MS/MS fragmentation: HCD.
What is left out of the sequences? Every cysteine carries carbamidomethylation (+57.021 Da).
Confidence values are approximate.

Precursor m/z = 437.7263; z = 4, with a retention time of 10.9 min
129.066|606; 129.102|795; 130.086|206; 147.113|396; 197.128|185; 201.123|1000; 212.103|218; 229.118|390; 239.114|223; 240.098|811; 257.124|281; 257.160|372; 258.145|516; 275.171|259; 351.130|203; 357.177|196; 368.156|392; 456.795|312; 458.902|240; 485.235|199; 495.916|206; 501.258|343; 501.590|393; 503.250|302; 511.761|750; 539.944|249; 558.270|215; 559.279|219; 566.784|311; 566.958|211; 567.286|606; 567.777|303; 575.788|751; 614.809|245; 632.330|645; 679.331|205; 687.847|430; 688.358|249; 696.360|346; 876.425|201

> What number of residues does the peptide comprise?
Length: 14 residues.

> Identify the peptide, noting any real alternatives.
VEQQIQSHRETHQK
How sure: 99%

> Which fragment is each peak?
| m/z | ion |
|---|---|
| 201.123 | a2+ |
| 129.102 | y1-H2O+ |
| 575.788 | y9++ |
| 511.761 | y8++ |
| 632.330 | y10++ |
| 258.145 | y2-NH3+ |
| 687.847 | y11-NH3++ |
| 147.113 | y1+ |
| 368.156 | internal-ETH |
| 229.118 | b2+ |
| 257.160 | y2-H2O+ |
| 696.360 | y11++ |
| 566.784 | y9-H2O++ |
| 503.250 | y8-NH3++ |
| 257.124 | internal-QQ |
| 275.171 | y2+ |
| 239.114 | internal-TH |
| 130.086 | y1-NH3+ |
| 485.235 | b4+ |
| 357.177 | b3+ |